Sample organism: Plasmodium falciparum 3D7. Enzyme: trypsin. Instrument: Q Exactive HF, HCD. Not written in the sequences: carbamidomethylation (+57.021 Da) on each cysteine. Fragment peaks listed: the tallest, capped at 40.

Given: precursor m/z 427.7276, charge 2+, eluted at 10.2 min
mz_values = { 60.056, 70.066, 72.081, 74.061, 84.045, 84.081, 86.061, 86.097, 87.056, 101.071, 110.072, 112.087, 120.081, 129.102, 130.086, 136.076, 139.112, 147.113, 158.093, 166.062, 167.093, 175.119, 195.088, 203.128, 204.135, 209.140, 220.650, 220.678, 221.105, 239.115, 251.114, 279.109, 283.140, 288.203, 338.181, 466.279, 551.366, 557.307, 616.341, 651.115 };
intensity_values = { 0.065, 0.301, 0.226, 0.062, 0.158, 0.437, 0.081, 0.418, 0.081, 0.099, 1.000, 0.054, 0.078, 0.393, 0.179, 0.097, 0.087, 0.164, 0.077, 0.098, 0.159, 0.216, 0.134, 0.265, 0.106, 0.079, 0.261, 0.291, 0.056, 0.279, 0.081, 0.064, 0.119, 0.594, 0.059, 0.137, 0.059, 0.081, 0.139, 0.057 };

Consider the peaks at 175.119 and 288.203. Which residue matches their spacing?
The spacing of 113.084 matches leucine or isoleucine (L/I), whose residue mass is 113.084.

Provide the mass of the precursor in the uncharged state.
853.441 Da, calculated as (m/z − 1.00728) × 2.

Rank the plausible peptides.
1. THVNDIR (strong)

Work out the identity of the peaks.
imm. H	110.072
y(2)	288.203
imm. L/I	86.097
b(2)	239.115
imm. V	72.081
y(1)	175.119
y(5)	616.341
imm. N	87.056
y(1)-NH3	158.093
a(1)	74.061
b(3)	338.181
b(2)-H2O	221.105
imm. R-NH3	112.087

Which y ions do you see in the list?
y1, y2 and y5.

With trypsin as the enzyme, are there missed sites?
No site was missed.